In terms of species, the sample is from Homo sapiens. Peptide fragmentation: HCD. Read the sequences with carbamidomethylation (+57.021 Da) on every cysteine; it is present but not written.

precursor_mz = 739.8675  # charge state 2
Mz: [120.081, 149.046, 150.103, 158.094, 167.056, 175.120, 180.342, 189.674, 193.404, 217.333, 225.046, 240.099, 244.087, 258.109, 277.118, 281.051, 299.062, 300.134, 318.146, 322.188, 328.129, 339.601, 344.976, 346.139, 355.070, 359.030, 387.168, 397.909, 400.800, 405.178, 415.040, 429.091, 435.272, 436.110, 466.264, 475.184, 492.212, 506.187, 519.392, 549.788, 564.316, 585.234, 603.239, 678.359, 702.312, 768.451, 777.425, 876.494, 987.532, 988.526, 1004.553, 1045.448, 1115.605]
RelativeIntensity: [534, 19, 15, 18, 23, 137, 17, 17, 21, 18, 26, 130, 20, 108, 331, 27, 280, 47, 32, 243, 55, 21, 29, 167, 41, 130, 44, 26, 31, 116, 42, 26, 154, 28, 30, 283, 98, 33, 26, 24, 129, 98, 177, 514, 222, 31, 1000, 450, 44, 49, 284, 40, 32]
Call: [Gln->pyro-Glu]-QSFEQVVNELFR
Match probability: 99%
Close rivals: n/a
Elemental formula: C67H99N17O21 | Precursor mass error: +0.2 ppm | Explained intensity: 83% | Bond coverage: 9 of 11 | Protein's organism: Homo sapiens | Neutral mass: 1477.720 Da | Order taken from the database: Q1-F3
Marked peaks: 120.081 (immonium F) | 158.094 (y1-NH3) | 175.120 (y1) | 240.099 (internal-EQ-H2O) | 258.109 (internal-EQ) | 277.118 (internal-FE) | 318.146 (a3) | 322.188 (y2) | 328.129 (b3-H2O) | 346.139 (b3) | 387.168 (internal-FEQ-H2O) | 405.178 (internal-FEQ) | 435.272 (y3) | 475.184 (b4) | 492.212 (internal-SFEQ) | 564.316 (y4) | 585.234 (b5-H2O) | 603.239 (b5) | 678.359 (y5) | 702.312 (b6) | 777.425 (y6) | 876.494 (y7) | 987.532 (y8-NH3) | 988.526 (y8-NH3 isotope) | 1004.553 (y8)